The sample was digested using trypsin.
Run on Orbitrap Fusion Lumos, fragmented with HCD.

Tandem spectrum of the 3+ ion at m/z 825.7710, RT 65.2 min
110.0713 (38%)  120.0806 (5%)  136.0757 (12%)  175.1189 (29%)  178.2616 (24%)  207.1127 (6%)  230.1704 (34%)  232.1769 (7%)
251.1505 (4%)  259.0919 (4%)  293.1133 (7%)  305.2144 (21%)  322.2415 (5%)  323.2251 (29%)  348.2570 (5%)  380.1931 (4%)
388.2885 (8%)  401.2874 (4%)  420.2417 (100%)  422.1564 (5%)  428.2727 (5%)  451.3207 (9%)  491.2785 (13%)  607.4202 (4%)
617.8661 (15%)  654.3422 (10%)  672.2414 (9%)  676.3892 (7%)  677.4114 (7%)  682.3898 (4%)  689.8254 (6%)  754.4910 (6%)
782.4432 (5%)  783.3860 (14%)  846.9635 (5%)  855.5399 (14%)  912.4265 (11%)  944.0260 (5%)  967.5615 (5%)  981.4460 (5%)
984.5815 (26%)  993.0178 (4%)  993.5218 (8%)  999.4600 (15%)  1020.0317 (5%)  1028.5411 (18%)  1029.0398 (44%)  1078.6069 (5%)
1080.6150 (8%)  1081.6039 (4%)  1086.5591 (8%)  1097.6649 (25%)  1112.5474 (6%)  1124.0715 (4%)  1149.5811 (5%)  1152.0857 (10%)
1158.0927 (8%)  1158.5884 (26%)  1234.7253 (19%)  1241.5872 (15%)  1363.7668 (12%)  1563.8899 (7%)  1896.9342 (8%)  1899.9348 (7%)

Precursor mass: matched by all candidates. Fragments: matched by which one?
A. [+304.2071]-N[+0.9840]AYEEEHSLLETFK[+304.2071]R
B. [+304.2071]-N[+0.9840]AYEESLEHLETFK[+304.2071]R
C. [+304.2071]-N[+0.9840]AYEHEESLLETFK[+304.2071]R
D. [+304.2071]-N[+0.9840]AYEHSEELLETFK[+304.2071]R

[+304.2071]-N[+0.9840]AYEESLEHLETFK[+304.2071]R, listed as B. The b and y ions that match come to 18 for A, 25 for B, 15 for C and 15 for D.

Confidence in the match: firm, 99%
Peak annotations:
| m/z | ion |
|---|---|
| 110.0713 | imm. H |
| 120.0806 | imm. F |
| 136.0757 | imm. Y |
| 175.1189 | y1 |
| 251.1505 | int HL |
| 259.0919 | int EE |
| 293.1133 | int YE |
| 305.2144 | cleaved tag |
| 380.1931 | int LEH |
| 420.2417 | b1 |
| 422.1564 | int YEE |
| 428.2727 | y4²⁺ |
| 491.2785 | b2 |
| 607.4202 | y2 |
| 617.8661 | y7²⁺ |
| 654.3422 | b3 |
| 682.3898 | y8²⁺ |
| 689.8254 | b9²⁺ |
| 754.4910 | y3 |
| 782.4432 | y10²⁺ |
| 783.3860 | b4 |
| 846.9635 | y11²⁺ |
| 855.5399 | y4 |
| 912.4265 | b5 |
| 967.5615 | y5-NH3 |
| 981.4460 | b6-H2O |
| 984.5815 | y5 |
| 993.0178 | y13²⁺ |
| 993.5218 | y13²⁺+i |
| 999.4600 | b6 |
| 1020.0317 | y14-NH3²⁺ |
| 1028.5411 | y14²⁺ |
| 1097.6649 | y6 |
| 1112.5474 | b7 |
| 1234.7253 | y7 |
| 1241.5872 | b8 |
| 1363.7668 | y8 |
| 1563.8899 | y10 |